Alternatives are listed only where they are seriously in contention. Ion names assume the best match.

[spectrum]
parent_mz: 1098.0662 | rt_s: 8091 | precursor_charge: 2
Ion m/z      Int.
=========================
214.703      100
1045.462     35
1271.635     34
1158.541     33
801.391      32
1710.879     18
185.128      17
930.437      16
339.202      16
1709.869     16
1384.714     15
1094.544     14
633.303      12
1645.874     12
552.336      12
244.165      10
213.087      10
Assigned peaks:
244.165 y_2
633.303 y_6
801.391 y_8
930.437 y_9
1045.462 y_10
1158.541 y_11
1271.635 y_12
1384.714 y_13
1709.869 y_16
185.128 b_2
1094.544 y_11-CH4SO
1645.874 y_16-CH4SO
339.202 b_4-H2O
213.087 internal PD
552.336 internal PDLLL
1710.879 y_16 13C
ID: ALATEPDLLLLDEPAAGM[Oxidation]NPK
Match confidence: confident
Mass error: -0.6 ppm
Intensity explained: 75%
Protein match: Abc transport system ATP-binding protein (NAMH_0209, B9L7M5)
Location: 163-183
Order not shown by the fragments: A1-L2, A3-E5, P6-L8, P14-A15, A16-N19, P20-K21

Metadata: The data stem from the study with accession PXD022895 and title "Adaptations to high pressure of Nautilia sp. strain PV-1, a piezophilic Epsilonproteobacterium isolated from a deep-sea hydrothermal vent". In terms of species, the sample is from Nautilia sp. PV-1. Sample details: strain: PV-1; material: cells; genome: NZ_CP026530. Protease for the digest: trypsin. Run on Q Exactive HF.